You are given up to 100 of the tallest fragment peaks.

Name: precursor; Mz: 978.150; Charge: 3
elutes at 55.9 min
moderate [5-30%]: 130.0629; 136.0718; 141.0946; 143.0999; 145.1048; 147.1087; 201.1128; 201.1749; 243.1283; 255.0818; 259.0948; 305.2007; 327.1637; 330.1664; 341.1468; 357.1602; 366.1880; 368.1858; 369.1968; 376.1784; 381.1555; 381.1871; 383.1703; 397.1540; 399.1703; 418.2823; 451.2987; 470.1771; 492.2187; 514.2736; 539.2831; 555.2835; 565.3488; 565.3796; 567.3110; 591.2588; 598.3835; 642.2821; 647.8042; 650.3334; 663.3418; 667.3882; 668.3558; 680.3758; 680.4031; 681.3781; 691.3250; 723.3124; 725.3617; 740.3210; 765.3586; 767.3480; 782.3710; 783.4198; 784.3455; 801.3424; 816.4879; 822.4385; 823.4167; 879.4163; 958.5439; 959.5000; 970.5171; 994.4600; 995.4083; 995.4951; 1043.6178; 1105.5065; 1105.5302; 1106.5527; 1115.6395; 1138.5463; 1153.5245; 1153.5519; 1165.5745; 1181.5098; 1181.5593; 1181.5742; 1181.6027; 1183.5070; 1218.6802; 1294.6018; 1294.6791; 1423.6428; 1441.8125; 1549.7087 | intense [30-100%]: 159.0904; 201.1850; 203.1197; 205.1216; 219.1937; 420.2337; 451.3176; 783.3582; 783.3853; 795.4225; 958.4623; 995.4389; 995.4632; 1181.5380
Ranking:
1) (+304.21)-DFTDPDWLESGFLFYDDNK(+304.21)	0.99
Elemental formula: C122[13C]14H190N28[15N]2O42
Explained intensity: 32%
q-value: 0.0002
Protein: Tyrosinase copper-binding domain-containing protein (Ahy_B10g101019, A0A444WYK0)
Position in protein: 1244-1262
Peak assignments:
- W immonium, 159.0904
- b4, 783.3853
- b6, 995.4632
- b1, 420.2337
- y1, 451.3176
- b7, 1181.5380
- y4, 795.4225
- y5, 958.4623
- b2, 567.3110
- b3, 668.3558
- y6, 1105.5302
- b4-H2O, 765.3586
- b8, 1294.6018
- b9, 1423.6428
- b11-H2O, 1549.7087
- int(LES), 330.1664
- b3-H2O, 650.3334
- y3, 680.3758

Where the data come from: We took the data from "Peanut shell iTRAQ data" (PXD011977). Species of origin: Arachis hypogaea. The digestion used trypsin. Which instrument? TripleTOF 5600.